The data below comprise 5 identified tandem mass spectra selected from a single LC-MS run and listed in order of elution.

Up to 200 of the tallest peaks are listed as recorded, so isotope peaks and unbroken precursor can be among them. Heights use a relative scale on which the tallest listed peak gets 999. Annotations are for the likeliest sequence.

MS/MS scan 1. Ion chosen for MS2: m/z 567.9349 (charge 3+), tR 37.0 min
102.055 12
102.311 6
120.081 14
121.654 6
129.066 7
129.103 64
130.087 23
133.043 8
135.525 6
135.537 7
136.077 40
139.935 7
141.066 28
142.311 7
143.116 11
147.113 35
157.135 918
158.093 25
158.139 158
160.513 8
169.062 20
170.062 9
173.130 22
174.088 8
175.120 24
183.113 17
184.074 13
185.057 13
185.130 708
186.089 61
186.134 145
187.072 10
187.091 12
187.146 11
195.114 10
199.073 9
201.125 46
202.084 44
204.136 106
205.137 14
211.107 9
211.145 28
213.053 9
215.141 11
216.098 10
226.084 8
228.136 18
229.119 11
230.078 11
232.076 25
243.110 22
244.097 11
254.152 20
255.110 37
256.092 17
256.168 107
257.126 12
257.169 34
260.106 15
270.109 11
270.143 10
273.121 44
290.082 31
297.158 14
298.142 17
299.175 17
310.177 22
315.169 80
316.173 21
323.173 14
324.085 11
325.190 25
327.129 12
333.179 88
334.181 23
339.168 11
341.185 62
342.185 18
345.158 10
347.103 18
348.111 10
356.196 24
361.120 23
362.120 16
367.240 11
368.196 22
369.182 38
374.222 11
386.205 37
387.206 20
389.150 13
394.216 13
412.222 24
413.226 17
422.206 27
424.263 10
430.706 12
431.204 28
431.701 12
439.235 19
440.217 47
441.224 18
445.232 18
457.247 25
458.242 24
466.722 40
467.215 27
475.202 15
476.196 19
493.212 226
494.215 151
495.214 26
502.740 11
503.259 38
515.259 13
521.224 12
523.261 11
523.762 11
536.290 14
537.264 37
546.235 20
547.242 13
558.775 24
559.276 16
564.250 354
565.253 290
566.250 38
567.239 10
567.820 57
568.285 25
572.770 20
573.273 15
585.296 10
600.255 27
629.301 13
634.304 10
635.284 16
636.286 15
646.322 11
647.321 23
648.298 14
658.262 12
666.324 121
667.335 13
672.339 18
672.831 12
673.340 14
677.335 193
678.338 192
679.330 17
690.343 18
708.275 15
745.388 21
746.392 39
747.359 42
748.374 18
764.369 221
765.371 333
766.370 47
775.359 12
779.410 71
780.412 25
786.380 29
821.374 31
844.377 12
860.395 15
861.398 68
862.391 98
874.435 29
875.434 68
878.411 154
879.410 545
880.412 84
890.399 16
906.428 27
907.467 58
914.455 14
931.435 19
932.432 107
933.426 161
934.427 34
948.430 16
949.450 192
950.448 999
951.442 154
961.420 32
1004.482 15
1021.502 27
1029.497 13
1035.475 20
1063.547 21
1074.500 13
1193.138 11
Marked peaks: 120.081 (immonium F) | 129.103 (y1-H2O) | 130.087 (y1-NH3) | 136.077 (immonium Y) | 147.113 (y1) | 202.084 (a2) | 213.053 (b2-NH3) | 230.078 (b2) | 310.177 (y2) | 439.235 (y3-H2O) | 440.217 (y3-NH3) | 441.224 (y3-NH3 iso1) | 457.247 (y3) | 515.259 (y8^2) | 572.770 (y9^2) | 573.273 (y9^2 iso1) | 672.339 (y5) | 672.831 (y11^2) | 673.340 (y5 iso1) | 786.380 (y6) | 1029.497 (y8)
Hits:
#1 NDQSLDDKNSQFYK (90%)
Mods: none

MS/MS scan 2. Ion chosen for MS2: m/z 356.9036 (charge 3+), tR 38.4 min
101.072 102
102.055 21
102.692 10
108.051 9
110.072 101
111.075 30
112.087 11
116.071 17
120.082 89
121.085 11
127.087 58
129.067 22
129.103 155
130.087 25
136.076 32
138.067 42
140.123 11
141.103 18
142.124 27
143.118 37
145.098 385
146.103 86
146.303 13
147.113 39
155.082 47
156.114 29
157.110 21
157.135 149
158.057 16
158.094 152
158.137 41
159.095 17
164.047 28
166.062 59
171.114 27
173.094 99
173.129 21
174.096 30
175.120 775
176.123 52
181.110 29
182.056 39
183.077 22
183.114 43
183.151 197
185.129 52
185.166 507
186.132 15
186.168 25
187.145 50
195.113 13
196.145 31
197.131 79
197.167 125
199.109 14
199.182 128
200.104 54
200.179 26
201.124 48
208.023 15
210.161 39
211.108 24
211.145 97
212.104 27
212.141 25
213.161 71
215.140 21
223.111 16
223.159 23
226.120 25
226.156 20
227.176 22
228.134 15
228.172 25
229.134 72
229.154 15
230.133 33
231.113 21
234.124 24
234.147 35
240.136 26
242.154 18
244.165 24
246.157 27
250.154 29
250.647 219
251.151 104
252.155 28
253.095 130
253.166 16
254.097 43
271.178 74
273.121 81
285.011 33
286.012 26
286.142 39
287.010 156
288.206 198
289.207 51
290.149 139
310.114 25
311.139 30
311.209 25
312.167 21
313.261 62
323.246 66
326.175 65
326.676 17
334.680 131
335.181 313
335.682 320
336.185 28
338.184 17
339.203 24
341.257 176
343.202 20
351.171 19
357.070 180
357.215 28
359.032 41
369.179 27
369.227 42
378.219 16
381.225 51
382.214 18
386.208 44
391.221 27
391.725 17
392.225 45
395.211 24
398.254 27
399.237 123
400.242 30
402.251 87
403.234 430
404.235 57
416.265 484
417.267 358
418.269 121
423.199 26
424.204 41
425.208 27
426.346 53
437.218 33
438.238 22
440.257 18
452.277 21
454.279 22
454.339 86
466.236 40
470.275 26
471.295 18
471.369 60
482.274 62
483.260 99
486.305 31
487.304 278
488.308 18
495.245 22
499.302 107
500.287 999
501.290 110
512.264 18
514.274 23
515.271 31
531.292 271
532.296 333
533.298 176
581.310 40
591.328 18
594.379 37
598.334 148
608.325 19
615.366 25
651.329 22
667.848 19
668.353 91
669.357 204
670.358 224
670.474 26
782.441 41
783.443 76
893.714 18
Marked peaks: 101.072 (immonium Q) | 112.087 (immonium R-NH3) | 157.110 (y1-H2O) | 158.094 (y1-NH3) | 175.120 (y1) | 176.123 (y1 iso1) | 200.179 (a2) | 210.161 (b2-H2O) | 211.145 (b2-NH3) | 228.172 (b2) | 271.178 (y2-NH3) | 288.206 (y2) | 289.207 (y2 iso1) | 313.261 (a3) | 323.246 (b3-H2O) | 341.257 (b3) | 398.254 (y3-H2O) | 399.237 (y3-NH3) | 400.242 (y3-NH3 iso1) | 416.265 (y3) | 426.346 (a4) | 454.339 (b4) | 470.275 (y4-NH3) | 487.304 (y4) | 488.308 (y4 iso1) | 598.334 (y5-NH3) | 615.366 (y5)
Hits:
#1 KVILQAQIR (99%)
Mods: none

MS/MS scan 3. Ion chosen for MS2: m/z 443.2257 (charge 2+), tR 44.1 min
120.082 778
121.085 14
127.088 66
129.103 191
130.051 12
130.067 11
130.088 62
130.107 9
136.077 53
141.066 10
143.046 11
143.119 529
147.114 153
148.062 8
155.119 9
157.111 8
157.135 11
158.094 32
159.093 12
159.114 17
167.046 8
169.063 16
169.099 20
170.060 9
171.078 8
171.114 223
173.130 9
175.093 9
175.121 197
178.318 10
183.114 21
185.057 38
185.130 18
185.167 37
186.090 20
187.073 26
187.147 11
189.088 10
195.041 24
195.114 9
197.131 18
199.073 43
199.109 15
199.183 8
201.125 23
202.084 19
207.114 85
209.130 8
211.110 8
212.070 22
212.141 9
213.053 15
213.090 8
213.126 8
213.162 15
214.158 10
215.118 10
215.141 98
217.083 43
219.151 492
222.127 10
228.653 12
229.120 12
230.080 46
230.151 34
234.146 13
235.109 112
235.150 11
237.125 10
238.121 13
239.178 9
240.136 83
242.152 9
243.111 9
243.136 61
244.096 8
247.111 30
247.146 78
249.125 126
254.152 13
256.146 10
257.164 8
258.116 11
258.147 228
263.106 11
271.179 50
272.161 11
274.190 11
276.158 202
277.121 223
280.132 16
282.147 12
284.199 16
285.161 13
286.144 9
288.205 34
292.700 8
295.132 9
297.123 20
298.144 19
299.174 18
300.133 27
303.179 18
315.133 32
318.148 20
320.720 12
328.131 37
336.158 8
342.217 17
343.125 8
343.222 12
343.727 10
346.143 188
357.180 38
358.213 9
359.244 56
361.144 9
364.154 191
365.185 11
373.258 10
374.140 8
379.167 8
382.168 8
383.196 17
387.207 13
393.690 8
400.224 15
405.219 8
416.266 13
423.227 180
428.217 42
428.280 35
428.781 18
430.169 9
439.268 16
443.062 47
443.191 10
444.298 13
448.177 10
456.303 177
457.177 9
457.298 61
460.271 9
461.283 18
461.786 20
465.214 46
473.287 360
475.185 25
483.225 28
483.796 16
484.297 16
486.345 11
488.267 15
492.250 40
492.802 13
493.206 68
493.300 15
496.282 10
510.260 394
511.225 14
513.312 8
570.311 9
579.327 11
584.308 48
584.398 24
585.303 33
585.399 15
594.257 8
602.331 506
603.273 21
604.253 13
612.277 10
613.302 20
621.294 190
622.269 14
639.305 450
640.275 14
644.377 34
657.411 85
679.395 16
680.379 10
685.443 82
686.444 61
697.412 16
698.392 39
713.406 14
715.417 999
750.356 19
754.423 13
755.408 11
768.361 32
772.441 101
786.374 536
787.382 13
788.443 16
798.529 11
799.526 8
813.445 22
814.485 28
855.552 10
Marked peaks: 120.082 (immonium F) | 121.085 (immonium F iso1) | 129.103 (y1-H2O) | 130.088 (y1-NH3) | 147.114 (y1) | 219.151 (a2) | 247.146 (b2) | 258.147 (y2-H2O) | 276.158 (y2) | 346.143 (internal FES-H2O) | 364.154 (internal FES) | 393.690 (y6^2) | 405.219 (y3-H2O) | 423.227 (y3) | 492.250 (y4-H2O) | 510.260 (y4) | 511.225 (internal FESF) | 621.294 (y5-H2O) | 639.305 (y5) | 768.361 (y6-H2O) | 786.374 (y6) | 787.382 (y6 iso1)
Hits:
#1 VFESFEK (99%)
Mods: none

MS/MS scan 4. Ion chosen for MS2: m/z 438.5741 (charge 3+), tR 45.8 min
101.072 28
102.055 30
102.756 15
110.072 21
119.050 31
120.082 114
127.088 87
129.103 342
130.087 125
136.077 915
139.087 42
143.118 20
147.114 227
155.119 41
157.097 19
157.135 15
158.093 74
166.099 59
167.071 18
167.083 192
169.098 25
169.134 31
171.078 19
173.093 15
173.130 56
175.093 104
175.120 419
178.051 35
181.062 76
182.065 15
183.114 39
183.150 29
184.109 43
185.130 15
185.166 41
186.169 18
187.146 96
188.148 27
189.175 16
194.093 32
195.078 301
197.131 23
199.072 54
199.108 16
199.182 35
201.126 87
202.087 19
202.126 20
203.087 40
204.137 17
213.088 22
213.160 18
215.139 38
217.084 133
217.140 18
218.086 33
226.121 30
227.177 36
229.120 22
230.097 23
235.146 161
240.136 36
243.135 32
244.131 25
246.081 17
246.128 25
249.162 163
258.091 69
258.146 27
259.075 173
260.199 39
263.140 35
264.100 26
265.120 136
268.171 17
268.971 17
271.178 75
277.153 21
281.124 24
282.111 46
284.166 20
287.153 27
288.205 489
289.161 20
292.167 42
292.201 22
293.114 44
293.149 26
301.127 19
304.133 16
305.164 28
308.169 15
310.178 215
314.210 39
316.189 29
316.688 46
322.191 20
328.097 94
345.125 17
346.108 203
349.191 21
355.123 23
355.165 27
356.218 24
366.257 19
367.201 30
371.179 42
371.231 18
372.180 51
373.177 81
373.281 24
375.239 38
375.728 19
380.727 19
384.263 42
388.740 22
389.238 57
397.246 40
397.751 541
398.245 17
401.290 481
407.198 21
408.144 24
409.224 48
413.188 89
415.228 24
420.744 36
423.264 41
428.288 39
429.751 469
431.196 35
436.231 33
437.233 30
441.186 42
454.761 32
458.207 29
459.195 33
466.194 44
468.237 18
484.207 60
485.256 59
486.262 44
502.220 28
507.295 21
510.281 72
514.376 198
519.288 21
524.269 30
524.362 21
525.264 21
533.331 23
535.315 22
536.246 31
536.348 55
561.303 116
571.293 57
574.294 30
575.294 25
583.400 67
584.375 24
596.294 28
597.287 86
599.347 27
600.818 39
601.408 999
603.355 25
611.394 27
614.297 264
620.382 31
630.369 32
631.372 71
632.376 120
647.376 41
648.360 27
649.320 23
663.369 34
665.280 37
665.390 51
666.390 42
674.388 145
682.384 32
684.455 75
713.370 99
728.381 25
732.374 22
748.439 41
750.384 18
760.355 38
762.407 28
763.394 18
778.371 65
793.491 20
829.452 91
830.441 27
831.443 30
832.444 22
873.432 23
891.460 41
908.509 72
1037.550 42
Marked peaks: 102.055 (immonium E) | 129.103 (y1-H2O) | 130.087 (y1-NH3) | 136.077 (immonium Y) | 147.114 (y1) | 249.162 (a2) | 277.153 (b2) | 292.167 (y2-H2O) | 293.149 (y2-NH3) | 310.178 (y2) | 388.740 (y6-NH3^2) | 397.246 (y6^2) | 423.264 (y3) | 454.761 (y7^2) | 510.281 (y8-H2O^2) | 519.288 (y8^2) | 536.348 (y4) | 600.818 (y9^2) | 647.376 (y5-H2O) | 648.360 (y5-NH3) | 649.320 (b5) | 665.390 (y5) | 666.390 (y5 iso1) | 760.355 (b6-H2O) | 778.371 (b6) | 793.491 (y6) | 873.432 (b7-H2O) | 891.460 (b7) | 908.509 (y7) | 1037.550 (y8)
Hits:
#1 LYEDKELIYK (99%)
Mods: none

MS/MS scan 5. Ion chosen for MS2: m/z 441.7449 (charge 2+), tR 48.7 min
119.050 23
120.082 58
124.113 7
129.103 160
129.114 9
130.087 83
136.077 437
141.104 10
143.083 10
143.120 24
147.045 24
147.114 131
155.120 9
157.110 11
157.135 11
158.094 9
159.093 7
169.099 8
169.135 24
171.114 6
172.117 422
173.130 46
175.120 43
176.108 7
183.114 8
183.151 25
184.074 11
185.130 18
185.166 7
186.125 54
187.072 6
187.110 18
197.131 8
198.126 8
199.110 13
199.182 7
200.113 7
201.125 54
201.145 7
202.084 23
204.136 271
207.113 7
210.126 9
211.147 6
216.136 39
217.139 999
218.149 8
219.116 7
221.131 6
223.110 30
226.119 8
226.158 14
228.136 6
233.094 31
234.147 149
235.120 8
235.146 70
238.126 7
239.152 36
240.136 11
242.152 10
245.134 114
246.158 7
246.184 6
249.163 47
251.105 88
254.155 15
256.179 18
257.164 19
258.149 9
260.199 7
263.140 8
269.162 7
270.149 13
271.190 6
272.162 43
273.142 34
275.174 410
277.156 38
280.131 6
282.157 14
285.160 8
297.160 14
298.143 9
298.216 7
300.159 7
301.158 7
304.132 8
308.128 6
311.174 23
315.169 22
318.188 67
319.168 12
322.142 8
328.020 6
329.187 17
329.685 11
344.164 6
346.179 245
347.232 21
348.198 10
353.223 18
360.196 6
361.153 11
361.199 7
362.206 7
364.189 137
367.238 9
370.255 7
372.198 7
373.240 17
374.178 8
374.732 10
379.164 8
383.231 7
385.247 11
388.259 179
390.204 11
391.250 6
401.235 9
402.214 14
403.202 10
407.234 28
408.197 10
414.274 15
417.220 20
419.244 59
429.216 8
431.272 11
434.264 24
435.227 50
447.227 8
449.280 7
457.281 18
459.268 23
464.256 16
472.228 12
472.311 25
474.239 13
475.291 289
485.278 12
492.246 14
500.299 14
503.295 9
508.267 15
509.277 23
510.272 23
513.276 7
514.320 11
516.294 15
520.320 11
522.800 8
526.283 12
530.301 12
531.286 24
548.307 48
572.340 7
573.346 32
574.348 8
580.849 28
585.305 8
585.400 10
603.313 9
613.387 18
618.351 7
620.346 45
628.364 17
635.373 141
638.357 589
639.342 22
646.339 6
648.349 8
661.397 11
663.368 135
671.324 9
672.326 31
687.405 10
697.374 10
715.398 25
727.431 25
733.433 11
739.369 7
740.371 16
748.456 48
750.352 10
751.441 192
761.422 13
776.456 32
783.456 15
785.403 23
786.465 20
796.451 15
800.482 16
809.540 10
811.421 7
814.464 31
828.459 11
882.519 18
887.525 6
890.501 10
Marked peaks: 129.103 (y1-H2O) | 130.087 (y1-NH3) | 136.077 (immonium Y) | 147.114 (y1) | 157.135 (internal LA-CO) | 173.130 (internal SL-CO) | 183.114 (internal SL-H2O) | 185.130 (internal LA) | 186.125 (y2-H2O) | 187.110 (y2-NH3) | 201.125 (internal SL) | 204.136 (y2) | 217.139 (a2) | 223.110 (internal YS-CO) | 233.094 (internal YS-H2O) | 242.152 (internal LAG) | 245.134 (b2) | 249.163 (internal LY-CO) | 251.105 (internal YS) | 257.164 (y3-H2O) | 258.149 (y3-NH3) | 272.162 (internal SLA) | 275.174 (y3) | 277.156 (internal LY) | 329.187 (internal SLAG) | 346.179 (internal LYS-H2O) | 364.189 (internal LYS) | 388.259 (y4) | 408.197 (b3) | 435.227 (internal YSLA) | 457.281 (y5-H2O) | 475.291 (y5) | 620.346 (y6-H2O) | 638.357 (y6) | 733.433 (y7-H2O) | 751.441 (y7)
Hits:
#1 MLYSLAGK (99%)
Mods: none
Likely interfering peptide: YVRPFLNSISK, 3+, precursor 441.92. Ions: 234.147 (y2) | 263.140 (b2) | 347.232 (y3) | 419.244 (b3) | 434.264 (y4) | 516.294 (b4) | 548.307 (y5) | 661.397 (y6) | 663.368 (b5) | 776.456 (b6) | 890.501 (b7)

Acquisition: The protease here was trypsin. Instrument and fragmentation method: Orbitrap Fusion Lumos, HCD.